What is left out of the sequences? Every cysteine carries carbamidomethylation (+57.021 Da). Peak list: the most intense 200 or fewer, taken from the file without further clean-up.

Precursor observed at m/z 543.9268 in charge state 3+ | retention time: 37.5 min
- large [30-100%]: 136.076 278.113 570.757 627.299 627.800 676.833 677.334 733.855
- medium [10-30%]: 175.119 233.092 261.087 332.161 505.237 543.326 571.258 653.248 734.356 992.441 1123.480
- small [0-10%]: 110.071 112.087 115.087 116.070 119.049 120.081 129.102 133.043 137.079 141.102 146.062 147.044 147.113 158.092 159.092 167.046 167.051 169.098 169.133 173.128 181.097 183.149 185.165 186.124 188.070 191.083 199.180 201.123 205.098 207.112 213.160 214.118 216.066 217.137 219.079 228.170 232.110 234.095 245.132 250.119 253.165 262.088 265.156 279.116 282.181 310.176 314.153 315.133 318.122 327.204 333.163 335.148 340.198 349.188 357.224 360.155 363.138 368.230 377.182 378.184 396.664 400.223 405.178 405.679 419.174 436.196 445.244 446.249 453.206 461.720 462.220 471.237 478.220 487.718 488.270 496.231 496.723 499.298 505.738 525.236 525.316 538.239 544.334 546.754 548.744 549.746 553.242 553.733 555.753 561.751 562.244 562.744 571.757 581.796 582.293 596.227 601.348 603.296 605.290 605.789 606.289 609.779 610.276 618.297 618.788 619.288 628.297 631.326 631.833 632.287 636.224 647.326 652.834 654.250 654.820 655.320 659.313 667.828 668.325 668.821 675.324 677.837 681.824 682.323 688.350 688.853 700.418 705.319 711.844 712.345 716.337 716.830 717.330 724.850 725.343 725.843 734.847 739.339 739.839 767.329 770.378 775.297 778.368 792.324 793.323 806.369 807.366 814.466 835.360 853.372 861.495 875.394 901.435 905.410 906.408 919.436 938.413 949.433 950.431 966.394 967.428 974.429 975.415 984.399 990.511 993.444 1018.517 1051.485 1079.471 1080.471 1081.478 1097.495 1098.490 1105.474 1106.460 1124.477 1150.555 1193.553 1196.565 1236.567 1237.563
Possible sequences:
  YNVLMSLRGCTCR, probability 99%
Formula: C66H112N22O20S3; Calculated mass: 1628.7585 Da; Intensity explained: 81%; Order taken from the database: none
Identified fragments: 136.08: imm(Y) | 627.30: y_10++ | 570.76: y_9++ | 676.83: y_11++ | 278.11: b_2 | 733.86: y_12++ | 627.80: y_10++ M+1 | 677.33: y_11++ M+1 | 571.26: y_9++ M+1 | 734.36: y_12++ M+1 | 332.16: internal LMS | 653.25: y_5 | 505.24: y_8++ | 992.44: y_8-NH3 | 261.09: b_2-NH3 | 175.12: y_1 | 1123.48: y_9-NH3 | 186.12: internal NV-CO | 792.32: y_6-NH3 | 725.34: y_12-NH3++ | 185.17: internal VL-CO | 250.12: a_2 | 562.24: y_9-NH3++ | 217.14: internal LM-CO | 505.74: y_8++ M+1 | 905.41: y_7-NH3 | 214.12: internal NV | 993.44: y_8-NH3 M+1 | 213.16: internal VL | 377.18: b_3 | 191.08: internal MS-CO | 725.84: y_12-NH3++ M+1 | 461.72: y_7++ | 137.08: imm(Y) M+1 | 618.79: y_10-NH3++ | 279.12: b_2 M+1 | 1236.57: y_10-NH3 | 1124.48: y_9-NH3 M+1 | 561.75: y_9-H2O++ | 173.13: internal SL-CO | 654.25: y_5 M+1 | 318.12: y_2-NH3 | 436.20: y_3 | 219.08: internal MS | 360.16: b_3-NH3 | 245.13: internal LM | 327.20: internal NVL | 112.09: imm(R-NH3) | 158.09: y_1-NH3 | 793.32: y_6-NH3 M+1 | 618.30: y_10-H2O++ | 314.15: internal LMS-H2O | 335.15: y_2 | 333.16: internal LMS M+1 | 133.04: imm(C(cam)) | 596.23: y_4 | 496.72: y_8-NH3++ | 668.33: y_11-NH3++ | 262.09: b_2-NH3 M+1 | 405.18: y_6++ | 571.76: y_9++ M+2 | 396.66: y_6-NH3++ | 677.84: y_11++ M+2 | 667.83: y_11-H2O++ | 724.85: y_12-H2O++ | 201.12: internal SL | 628.30: y_10++ M+2 | 1237.56: y_10-NH3 M+1 | 562.74: y_9-NH3++ M+1 | 906.41: y_7-NH3 M+1 | 619.29: y_10-NH3++ M+1 | 462.22: y_7++ M+1 | 419.17: y_3-NH3 | 636.22: y_5-NH3 | 453.21: y_7-NH3++ | 668.82: y_11-NH3++ M+1 | 496.23: y_8-H2O++ | 603.30: b_5-H2O | 405.68: y_6++ M+1 | 378.18: b_3 M+1 | 349.19: a_3 | 357.22: internal SLR

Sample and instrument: Sample details: run type: standard. Fragmentation was carried out by HCD. Source: synthetic peptides.